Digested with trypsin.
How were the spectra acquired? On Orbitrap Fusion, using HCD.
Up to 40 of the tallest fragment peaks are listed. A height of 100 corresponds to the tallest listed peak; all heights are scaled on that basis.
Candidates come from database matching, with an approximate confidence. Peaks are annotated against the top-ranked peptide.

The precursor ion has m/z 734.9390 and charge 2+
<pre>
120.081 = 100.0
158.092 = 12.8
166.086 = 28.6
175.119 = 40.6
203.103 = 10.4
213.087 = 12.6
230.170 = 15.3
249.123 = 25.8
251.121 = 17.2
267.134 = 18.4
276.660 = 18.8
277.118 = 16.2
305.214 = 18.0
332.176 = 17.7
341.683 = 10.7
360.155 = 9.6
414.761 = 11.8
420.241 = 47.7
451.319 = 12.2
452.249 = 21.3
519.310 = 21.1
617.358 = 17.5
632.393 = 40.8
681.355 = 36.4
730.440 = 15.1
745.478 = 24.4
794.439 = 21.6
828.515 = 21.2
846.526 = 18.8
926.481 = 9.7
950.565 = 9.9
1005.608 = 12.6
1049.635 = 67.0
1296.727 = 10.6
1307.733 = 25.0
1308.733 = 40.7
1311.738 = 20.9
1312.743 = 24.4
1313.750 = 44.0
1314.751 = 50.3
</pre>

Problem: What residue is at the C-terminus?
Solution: Arginine (R)

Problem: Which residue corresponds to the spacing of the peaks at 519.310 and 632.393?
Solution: The match is leucine or isoleucine (L/I): gap 113.083, residue mass 113.084.

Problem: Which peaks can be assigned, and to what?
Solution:
mz,ion
120.081,Imm-F
158.092,y(1)-NH3
175.119,y(1)
203.103,int(TT)
249.123,int(TF)
305.214,cleaved tag
420.241,b(1)
519.310,b(2)
632.393,b(3)
745.478,b(4)
828.515,b(5)-H2O
846.526,b(5)
950.565,y(8)
1049.635,y(9)

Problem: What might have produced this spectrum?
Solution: [TMTpro]-DVLLTFVTTR (prob. 99%)

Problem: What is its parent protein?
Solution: Protein FAM234B (Fam234b, D3ZWJ9), residues 164 to 173.

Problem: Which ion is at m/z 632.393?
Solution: m/z: 632.393 | Ion: b(3) | Description: the first 3 residues (DVL), charge 1+

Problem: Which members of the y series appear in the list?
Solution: y1, y8 and y9.

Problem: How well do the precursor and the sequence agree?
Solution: The m/z calculates to 734.9384, so the error is +0.9 ppm.